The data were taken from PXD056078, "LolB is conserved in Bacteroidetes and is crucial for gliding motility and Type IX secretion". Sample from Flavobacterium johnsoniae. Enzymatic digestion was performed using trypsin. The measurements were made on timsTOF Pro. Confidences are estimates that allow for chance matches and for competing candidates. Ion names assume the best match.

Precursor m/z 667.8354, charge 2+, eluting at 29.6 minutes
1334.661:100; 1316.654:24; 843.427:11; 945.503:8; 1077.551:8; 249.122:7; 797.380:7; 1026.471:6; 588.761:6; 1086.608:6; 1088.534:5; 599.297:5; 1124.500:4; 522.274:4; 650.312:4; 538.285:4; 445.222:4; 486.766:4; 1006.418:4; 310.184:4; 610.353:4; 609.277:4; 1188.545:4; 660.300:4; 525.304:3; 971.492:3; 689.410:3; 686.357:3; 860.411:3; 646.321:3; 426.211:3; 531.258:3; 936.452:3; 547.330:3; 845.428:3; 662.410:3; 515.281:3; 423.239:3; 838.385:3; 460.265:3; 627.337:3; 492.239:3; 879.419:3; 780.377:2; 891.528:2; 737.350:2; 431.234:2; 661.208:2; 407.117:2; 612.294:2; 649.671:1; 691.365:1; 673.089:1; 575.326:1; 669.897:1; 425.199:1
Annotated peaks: b2 at 249.122, y3 at 425.199, b4 at 492.239, b5-18 at 531.258, y4 at 538.285, b6 at 650.312, b7 at 797.380, y7 at 843.427, b10 at 1188.545, p at 1334.661
Candidates:
1. FTDKGTFLDYK	90%
PTMs: none
Elemental formula: C63H91N13O19
Theoretical neutral mass: 1333.6554 Da
Bonds covered: 6 of 10
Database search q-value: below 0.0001
Species: Flavobacterium johnsoniae
Neutral mass: 1333.656 Da
Order not fixed by the main ion series: F1-T2, D3-K4, G5-T6, D9-Y10